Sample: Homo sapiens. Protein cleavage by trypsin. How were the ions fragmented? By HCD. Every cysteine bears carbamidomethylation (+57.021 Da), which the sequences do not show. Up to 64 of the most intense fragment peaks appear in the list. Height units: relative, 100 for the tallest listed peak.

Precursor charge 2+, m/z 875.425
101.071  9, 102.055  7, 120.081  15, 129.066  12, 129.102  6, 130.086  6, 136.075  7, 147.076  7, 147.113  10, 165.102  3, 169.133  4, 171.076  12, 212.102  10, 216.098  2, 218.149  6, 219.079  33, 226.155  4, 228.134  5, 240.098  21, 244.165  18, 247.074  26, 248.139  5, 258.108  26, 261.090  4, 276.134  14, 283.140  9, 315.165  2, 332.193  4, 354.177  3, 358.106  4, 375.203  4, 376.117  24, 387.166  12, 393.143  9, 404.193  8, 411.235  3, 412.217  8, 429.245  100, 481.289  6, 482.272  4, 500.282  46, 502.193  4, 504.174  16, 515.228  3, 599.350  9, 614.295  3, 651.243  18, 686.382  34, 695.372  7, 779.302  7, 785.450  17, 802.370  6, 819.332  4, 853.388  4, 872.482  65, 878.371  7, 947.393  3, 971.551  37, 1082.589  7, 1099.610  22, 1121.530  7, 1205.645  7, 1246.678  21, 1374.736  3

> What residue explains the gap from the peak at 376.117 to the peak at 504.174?
The match is glutamine (Q): gap 128.057, residue mass 128.059.

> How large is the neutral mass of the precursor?
Computed: 1748.835 Da. Method: (m/z − 1.00728) × 2.

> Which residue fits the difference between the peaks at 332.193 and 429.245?
The spacing comes out at 97.052. That corresponds to proline (P), residue mass 97.053.

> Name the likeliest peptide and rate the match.
N[Deamidated]MEQFQVSVSVAPNAK
Chance of being right: 0.99

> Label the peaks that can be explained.
101.07: immonium Q; 102.06: immonium E; 120.08: immonium F; 129.10: y1-H2O; 130.09: y1-NH3; 147.11: y1; 212.10: internal PN; 218.15: y2; 219.08: a2; 228.13: internal QV; 240.10: internal EQ-H2O; 247.07: b2; 248.14: internal QF-CO; 258.11: internal EQ; 261.09: internal ME; 276.13: internal QF; 283.14: internal APN; 315.17: y3-NH3; 332.19: y3; 354.18: internal APNA; 358.11: b3-H2O; 375.20: internal FQV; 376.12: b3; 404.19: internal QFQ; 411.24: y4-H2O; 412.22: y4-NH3; 429.25: y4; 500.28: y5; 504.17: b4; 599.35: y6; 651.24: b5; 686.38: y7; 779.30: b6; 785.45: y8; 872.48: y9; 878.37: b7; 947.39: b8-H2O; 971.55: y10; 1082.59: y11-NH3; 1099.61: y11; 1246.68: y12; 1374.74: y13